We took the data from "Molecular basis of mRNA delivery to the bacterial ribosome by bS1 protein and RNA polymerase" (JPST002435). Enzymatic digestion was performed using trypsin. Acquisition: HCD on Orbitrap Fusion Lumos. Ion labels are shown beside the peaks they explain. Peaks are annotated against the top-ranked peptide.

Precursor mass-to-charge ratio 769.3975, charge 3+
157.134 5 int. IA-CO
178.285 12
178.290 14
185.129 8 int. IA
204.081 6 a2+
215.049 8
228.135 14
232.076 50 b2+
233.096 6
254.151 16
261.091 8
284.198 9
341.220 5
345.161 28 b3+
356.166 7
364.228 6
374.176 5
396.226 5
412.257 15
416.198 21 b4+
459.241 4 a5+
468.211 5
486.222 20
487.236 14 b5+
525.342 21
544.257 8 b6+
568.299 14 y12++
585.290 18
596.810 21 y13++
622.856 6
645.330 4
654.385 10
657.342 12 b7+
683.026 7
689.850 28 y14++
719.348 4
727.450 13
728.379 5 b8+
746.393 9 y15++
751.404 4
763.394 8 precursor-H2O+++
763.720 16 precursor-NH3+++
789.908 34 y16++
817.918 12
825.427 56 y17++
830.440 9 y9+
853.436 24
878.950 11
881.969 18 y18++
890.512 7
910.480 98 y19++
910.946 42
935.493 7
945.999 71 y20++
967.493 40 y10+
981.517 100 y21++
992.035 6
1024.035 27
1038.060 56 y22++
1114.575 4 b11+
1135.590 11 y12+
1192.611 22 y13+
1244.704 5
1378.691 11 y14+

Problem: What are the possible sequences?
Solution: AC[Carbamidomethyl]IAAGIASLWGPAHGGANEAALK, probability 99%

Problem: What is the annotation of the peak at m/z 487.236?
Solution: mz=487.236; ion=b5+; description=the first 5 residues (ACIAA), charge 1+

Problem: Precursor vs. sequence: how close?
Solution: Expected m/z 769.3952; deviation +3.0 ppm.